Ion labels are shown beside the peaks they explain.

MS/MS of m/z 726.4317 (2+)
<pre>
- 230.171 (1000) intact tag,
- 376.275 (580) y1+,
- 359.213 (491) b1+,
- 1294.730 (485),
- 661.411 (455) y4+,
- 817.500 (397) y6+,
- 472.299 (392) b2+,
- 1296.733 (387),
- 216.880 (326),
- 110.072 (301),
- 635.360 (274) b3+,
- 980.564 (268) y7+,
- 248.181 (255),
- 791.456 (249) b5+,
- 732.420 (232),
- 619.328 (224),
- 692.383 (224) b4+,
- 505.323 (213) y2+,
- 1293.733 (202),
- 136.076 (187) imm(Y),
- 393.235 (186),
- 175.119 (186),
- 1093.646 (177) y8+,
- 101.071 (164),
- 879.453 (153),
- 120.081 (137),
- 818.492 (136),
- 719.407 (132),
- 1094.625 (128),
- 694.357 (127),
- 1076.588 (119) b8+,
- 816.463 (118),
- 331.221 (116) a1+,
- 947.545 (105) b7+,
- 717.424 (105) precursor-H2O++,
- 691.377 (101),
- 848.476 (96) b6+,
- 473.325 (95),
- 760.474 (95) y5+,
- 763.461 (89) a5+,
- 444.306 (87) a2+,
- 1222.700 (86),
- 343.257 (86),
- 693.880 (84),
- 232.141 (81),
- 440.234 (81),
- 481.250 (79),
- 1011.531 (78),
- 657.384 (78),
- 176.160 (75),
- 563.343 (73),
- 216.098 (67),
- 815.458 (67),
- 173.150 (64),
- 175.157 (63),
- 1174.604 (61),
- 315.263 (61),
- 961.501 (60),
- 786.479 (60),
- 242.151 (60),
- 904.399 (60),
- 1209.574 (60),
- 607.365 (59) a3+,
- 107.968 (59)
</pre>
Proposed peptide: [TMT6plex]-ELYGVGVEK[TMT6plex]
Chance of being right: 99%
Calculated mass: 1450.8437 Da
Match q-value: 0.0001
Protein match: Replication factor C subunit 3 (Rfc3, F7F7G0)
Location: 58-66
Taxon: Rattus norvegicus
Order taken from the database: none

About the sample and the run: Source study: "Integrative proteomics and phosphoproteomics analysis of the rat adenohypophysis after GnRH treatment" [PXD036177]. Taxonomy: Rattus norvegicus. Recorded for this sample: material: adenohypophysis; multiplexed conditions: negative control and GnRH (gonadorelin) treated. Protease used: trypsin. Fragment spectra were generated by HCD and measured on Q Exactive HF.